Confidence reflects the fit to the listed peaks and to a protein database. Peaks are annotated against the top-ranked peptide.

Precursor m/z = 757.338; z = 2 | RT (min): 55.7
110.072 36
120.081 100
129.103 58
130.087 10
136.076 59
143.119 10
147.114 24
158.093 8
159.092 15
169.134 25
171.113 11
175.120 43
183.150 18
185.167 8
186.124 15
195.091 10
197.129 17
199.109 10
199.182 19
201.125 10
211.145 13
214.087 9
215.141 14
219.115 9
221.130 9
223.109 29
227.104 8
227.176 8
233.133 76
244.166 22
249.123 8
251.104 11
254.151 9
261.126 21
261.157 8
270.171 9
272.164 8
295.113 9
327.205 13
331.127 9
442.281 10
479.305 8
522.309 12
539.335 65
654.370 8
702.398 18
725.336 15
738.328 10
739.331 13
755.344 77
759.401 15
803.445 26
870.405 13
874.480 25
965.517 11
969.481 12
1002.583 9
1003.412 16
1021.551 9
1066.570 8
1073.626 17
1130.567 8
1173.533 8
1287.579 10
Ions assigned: 120.08 -> imm. F | 129.10 -> y1-H2O | 130.09 -> y1-NH3 | 136.08 -> imm. Y | 147.11 -> y1 | 223.11 -> a2 | 251.10 -> b2 | 261.16 -> y2 | 870.41 -> y7 | 969.48 -> y8
Top hit: SYFM[+15.9949]VMDLSYNK - high
Monoisotopic mass: 1512.6629 Da; Backbone bonds with an ion: 5 of 11; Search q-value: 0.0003

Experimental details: Protease used: trypsin. Method used for fragmentation: HCD.